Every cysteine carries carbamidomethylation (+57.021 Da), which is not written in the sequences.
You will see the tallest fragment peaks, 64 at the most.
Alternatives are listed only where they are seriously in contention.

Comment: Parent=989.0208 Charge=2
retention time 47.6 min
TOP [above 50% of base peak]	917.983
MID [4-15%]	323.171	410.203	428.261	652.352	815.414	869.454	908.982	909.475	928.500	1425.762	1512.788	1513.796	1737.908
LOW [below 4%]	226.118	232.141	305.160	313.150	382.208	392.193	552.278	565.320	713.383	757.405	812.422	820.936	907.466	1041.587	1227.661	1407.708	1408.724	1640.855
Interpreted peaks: y2 = 232.141, y4 = 428.261, y5 = 565.320, y6 = 652.352, y7 = 815.414, y8 = 928.500, y9 = 1041.587, y10 = 1227.661, y12 = 1425.762, y12++ = 713.383, y13 = 1512.788, y14 = 1640.855, y14++ = 820.936, y15 = 1737.908, y15++ = 869.454, y16++ = 917.983, b6 = 552.278, y12-NH3 = 1408.724, y14-NH3++ = 812.422, y16-H2O++ = 908.982, y16-NH3++ = 909.475, internal-PQ = 226.118, internal-PQS = 313.150, internal-PPQ = 323.171, internal-PPQS = 410.203, y13 13C = 1513.796
Leading candidate: AAPPQSPTWLLYSHPVGR (confidence 99%)
Mods: none
Elemental formula: C92H137N25O24
Precursor error: +0.1 ppm
Intensity explained: 96%
Backbone bonds with an ion: 13 of 17
Protein match: Sialidase-4 (NEU4, Q8WWR8)
Neutral mass: 1976.027 Da

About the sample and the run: The material is from Homo sapiens. Fragmented using HCD.